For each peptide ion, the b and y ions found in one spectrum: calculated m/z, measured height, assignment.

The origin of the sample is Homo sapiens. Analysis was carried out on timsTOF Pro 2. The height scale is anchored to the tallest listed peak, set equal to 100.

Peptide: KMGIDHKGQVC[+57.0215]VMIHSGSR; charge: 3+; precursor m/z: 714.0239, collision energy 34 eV
523.747 100% <y9++>
543.263 14% <y5+>
545.275 32% <b5+>
547.792 76% <b10++>
656.347 46% <y6+>
729.869 39% <y13++>
855.912 15% <y15++>
886.456 79% <y8+>
1330.635 14% <y12+>

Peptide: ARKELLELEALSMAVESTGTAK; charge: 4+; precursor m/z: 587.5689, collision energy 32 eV
376.219 38% <y4+>
420.751 30% <b7++>
477.267 29% <y5+>
477.293 23% <b8++>
485.283 18% <b4+>
541.814 42% <b9++>
564.299 100% <y6+>
577.332 54% <b10++>
598.367 35% <b5+>
633.874 17% <b11++>
677.390 33% <b12++>
693.341 42% <y7+>
711.451 7% <b6+>
778.429 51% <b14++>
792.410 43% <y8+>
840.494 18% <b7+>
863.447 26% <y9+>
953.578 13% <b8+>
994.487 7% <y10+>
1082.620 7% <b9+>
1153.658 7% <b10+>
1266.742 7% <b11+>
1353.774 26% <b12+>

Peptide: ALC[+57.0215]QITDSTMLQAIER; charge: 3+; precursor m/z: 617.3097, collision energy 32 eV
185.128 48% <b2+>
345.159 46% <b3+>
417.246 19% <y3+>
488.283 100% <y4+>
582.290 17% <y10++>
586.302 44% <b5+>
616.341 40% <y5+>
729.425 45% <y6+>
860.466 8% <y7+>
961.514 41% <y8+>
1377.704 20% <y12+>

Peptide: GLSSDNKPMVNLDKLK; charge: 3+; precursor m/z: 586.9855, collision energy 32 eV
258.145 38% <b3+>
260.197 69% <y2+>
388.292 17% <y3+>
503.319 27% <y4+>
529.307 37% <y9++>
650.376 62% <y11++>
707.890 59% <y12++>
730.446 100% <y6+>
751.406 32% <y13++>
794.922 81% <y14++>
799.394 63% <b8+>
829.514 60% <y7+>
960.555 60% <y8+>
1057.607 42% <y9+>

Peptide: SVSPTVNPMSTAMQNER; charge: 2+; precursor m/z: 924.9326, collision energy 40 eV
418.204 100% <y3+>
472.240 70% <b5+>
546.263 75% <y4+>
677.304 81% <y5+>
748.341 60% <y6+>
849.388 25% <y7+>
1164.514 21% <y10+>
1278.557 77% <y11+>

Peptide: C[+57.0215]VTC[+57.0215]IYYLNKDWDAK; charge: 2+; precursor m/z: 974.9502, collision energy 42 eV
519.256 31% <y4+>
521.185 49% <b4+>
1152.568 100% <y9+>
1315.617 37% <b10+>
1315.632 57% <y10+>
1689.794 16% <y13+>

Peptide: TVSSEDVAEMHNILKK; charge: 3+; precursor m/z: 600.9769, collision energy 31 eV
388.292 49% <y3+>
501.376 100% <y4+>
591.837 79% <y10++>
615.419 73% <y5+>
649.350 48% <y11++>
713.872 95% <y12++>
800.904 36% <y14++>
850.438 63% <y15++>
1182.666 14% <y10+>